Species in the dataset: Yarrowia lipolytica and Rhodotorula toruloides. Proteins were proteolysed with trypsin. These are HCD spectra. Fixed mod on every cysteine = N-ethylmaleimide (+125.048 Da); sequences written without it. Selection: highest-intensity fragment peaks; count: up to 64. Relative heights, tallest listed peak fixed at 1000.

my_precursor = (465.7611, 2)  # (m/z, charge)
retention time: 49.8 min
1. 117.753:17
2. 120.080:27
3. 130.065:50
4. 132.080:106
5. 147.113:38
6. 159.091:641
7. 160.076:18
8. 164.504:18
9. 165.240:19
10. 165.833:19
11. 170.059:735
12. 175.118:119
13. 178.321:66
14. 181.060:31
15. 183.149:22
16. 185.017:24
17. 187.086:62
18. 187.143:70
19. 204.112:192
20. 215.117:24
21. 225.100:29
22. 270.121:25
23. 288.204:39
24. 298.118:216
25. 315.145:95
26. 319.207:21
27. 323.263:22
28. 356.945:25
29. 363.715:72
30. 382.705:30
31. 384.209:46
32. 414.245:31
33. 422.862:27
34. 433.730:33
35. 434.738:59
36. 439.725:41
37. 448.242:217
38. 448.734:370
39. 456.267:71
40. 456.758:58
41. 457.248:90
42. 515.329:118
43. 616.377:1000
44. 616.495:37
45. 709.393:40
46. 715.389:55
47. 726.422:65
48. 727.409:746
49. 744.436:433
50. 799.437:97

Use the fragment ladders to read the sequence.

Precursor (2+) at m/z 465.7611: neutral mass 929.508 Da.

Start at 19.018 (water plus a proton) and follow the y series from the C-terminus:
y1 175.118: +156.100 = R
y2 288.204: +113.086 = L/I
y4 515.329: +227.125 = maybe A + R, or L/I + N, or Q + V; order not shown
y5 616.377: +101.048 = T
y6 744.436: +128.059 = Q
Taking the last y ion from MH+ leaves 186.08 = W

The steps fix WQT<227.125>LR, where a mass stands for residues that they leave open. Read L as L or I.

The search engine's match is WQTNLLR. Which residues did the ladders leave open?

Gap 227.125 -> NL (227.127)
The whole peptide comes to 929.508 Da, against 929.508 measured.

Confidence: secure, 99%
Marked peaks: 175.118 = y1+, 288.204 = y2+, 515.329 = y4+, 616.377 = y5+, 744.436 = y6+, 315.145 = b2+, 726.422 = y6-H2O+, 727.409 = y6-NH3+, 363.715 = y6-H2O++, 298.118 = b2-NH3+, 456.758 = parent-H2O++, 457.248 = parent-NH3++, 159.091 = Imm-W